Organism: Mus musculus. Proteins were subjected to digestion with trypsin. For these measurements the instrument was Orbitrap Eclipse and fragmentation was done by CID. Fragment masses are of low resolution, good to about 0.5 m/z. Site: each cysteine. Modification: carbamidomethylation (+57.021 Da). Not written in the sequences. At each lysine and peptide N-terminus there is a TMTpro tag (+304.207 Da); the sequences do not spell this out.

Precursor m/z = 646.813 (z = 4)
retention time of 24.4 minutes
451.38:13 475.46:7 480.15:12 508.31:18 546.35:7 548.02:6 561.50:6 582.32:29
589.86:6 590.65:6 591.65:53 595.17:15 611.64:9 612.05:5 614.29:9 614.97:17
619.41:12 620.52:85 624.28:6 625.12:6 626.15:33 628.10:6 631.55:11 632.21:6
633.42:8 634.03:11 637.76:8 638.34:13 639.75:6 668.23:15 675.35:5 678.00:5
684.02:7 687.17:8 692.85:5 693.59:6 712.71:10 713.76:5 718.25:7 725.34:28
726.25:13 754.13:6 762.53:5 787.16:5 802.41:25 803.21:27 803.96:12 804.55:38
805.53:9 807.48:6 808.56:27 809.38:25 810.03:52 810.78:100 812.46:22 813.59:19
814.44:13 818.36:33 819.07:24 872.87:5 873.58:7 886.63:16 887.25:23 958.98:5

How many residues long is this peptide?
A total of 17 residues.

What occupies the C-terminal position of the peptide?
Lysine, written K.

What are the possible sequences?
  SHTGDRPYQCEHSGCGK | confident, 99%

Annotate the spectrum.
y1 at 451.38, y2 at 508.31, b12^3 at 591.65, y3 at 668.23, y4 at 725.34, y4+i at 726.25, b5 at 802.41, y5 at 812.46, b11^2 at 818.36, b14^2 at 958.98